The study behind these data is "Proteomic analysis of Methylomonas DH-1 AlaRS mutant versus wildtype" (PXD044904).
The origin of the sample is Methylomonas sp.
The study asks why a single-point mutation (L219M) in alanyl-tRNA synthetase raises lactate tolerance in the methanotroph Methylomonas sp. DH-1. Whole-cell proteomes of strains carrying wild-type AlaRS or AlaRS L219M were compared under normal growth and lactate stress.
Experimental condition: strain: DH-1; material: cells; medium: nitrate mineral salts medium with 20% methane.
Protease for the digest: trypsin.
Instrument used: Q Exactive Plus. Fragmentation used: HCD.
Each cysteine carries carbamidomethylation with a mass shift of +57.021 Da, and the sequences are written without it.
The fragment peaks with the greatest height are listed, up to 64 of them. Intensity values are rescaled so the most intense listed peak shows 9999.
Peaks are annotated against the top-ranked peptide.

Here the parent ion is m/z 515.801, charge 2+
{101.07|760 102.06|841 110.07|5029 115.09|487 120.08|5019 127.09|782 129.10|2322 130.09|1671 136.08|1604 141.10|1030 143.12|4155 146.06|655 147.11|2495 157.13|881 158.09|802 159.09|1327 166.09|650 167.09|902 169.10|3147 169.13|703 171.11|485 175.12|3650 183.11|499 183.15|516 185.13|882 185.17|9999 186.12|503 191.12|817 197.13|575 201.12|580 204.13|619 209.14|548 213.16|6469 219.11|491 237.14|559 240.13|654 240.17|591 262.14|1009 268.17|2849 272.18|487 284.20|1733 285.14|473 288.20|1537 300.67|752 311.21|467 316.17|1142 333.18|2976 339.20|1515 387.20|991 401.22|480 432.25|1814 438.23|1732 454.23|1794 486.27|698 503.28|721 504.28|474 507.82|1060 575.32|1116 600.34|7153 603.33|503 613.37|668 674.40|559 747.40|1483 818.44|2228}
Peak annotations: 147.11 = y_1 +K, 262.14 = y_2 +D, 333.18 = y_3 +A, 432.25 = y_4 +V, 503.28 = y_5 +A, 600.34 = y_6 +P, 300.67 = y_6²⁺, 747.40 = y_7 +F, 818.44 = y_8 +A, 213.16 = b_2 +VL, 284.20 = b_3 +A, 129.10 = y_1-H2O, 130.09 = y_1-NH3, 401.22 = y_8-NH3²⁺, 185.17 = a_2, 141.10 = int. PA-CO, 143.12 = int. AV-CO, 157.13 = int. LA-CO, 169.10 = int. PA, 171.11 = int. AV, 185.13 = int. LA, 191.12 = int. AF-CO, 219.11 = int. AF, 268.17 = int. PAV, 316.17 = int. AFP, 339.20 = int. PAVA, 387.20 = int. AFPA, 454.23 = int. PAVAD, 120.08 = immonium F
Top candidate: VLAFPAVADK
Confidence: near certain
PTMs: none
Theoretical neutral mass: 1029.5859 Da
Matched intensity: 67%
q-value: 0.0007
Residues whose order the peaks leave open: V1-L2